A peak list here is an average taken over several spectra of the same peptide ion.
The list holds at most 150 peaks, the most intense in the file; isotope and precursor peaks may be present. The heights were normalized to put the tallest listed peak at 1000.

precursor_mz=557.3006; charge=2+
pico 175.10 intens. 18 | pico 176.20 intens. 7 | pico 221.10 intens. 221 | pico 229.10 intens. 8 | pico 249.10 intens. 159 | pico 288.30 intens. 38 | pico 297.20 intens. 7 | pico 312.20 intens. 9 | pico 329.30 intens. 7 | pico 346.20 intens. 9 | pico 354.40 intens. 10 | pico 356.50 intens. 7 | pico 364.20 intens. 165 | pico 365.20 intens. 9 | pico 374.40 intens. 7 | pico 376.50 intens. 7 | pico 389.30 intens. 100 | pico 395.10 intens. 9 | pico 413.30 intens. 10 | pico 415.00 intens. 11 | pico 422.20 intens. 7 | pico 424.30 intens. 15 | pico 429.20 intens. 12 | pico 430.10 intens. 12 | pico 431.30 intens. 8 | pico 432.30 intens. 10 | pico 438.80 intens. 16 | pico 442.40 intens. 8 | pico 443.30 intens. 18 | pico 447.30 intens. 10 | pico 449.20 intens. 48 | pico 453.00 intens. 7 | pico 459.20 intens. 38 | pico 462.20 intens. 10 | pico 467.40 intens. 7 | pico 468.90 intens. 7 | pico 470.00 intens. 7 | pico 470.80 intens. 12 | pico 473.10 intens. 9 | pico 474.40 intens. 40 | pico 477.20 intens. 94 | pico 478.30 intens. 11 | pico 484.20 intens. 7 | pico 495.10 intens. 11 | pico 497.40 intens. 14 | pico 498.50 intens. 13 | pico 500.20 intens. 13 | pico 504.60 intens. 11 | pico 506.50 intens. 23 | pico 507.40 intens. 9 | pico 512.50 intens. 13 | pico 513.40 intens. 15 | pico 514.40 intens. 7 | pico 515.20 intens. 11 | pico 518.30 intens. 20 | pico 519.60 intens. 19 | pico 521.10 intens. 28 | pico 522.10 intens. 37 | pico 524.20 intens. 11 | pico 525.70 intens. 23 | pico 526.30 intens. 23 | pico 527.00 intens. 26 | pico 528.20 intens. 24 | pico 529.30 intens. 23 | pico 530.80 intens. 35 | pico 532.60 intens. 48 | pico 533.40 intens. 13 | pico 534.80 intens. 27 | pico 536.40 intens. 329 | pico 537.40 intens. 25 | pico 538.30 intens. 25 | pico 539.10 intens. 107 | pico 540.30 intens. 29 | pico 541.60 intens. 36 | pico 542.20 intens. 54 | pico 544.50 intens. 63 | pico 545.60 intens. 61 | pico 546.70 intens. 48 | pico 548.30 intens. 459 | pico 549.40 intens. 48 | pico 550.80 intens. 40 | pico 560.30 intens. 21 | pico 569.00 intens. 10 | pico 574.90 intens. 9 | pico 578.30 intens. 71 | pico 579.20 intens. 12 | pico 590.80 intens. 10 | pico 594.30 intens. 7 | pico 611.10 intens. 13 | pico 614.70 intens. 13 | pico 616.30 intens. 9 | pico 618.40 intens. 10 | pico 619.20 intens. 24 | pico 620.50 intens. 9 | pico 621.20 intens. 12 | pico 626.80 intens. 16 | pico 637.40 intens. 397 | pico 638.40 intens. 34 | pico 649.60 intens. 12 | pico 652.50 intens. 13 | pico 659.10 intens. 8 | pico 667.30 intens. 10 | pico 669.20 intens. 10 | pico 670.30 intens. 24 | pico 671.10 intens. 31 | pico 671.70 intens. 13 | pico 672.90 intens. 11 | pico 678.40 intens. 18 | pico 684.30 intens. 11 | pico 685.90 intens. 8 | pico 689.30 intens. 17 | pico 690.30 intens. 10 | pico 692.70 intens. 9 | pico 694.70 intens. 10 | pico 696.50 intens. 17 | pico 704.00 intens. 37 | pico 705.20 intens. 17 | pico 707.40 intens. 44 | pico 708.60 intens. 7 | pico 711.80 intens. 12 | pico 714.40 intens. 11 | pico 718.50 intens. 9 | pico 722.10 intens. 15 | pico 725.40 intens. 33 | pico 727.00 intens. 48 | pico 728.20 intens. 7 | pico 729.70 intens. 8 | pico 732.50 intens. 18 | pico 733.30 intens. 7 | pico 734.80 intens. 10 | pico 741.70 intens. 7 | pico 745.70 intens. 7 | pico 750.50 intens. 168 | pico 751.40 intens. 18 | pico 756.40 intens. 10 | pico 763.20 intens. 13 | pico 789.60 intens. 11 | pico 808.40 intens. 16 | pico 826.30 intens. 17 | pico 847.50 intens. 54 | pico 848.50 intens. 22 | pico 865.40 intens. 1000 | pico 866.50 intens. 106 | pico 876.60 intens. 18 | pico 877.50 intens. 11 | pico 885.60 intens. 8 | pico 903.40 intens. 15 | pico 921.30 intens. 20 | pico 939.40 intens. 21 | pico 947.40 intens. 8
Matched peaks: 221.10 (a2), 249.10 (b2), 288.30 (y2), 364.20 (b3), 365.20 (b3 isotope), 389.30 (y3), 459.20 (b4-H2O), 477.20 (b4), 478.30 (b4 isotope), 518.30 (y4-H2O), 536.40 (y4), 537.40 (y4 isotope), 548.30 (precursor-H2O^2), 560.30 (b5-H2O), 578.30 (b5), 579.20 (b5 isotope), 637.40 (y5), 638.40 (y5 isotope), 707.40 (b6-H2O), 708.60 (b6-H2O isotope), 725.40 (b6), 750.50 (y6), 751.40 (y6 isotope), 847.50 (y7-H2O), 865.40 (y7), 866.50 (y7 isotope)
Interpretation: TFDLTFTLR (very high, 99%)
Matched intensity: 63%; Backbone bonds with an ion: 6 of 8; From protein: FACT complex subunit pob3 (pob3, O94529); Position in protein: 406-414; Species: Schizosaccharomyces pombe; Residues whose order the peaks leave open: T1-F2, L8-R9

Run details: organism=Schizosaccharomyces pombe. Fragmentation = CID. MS2 resolution: low (0.5 m/z tolerance).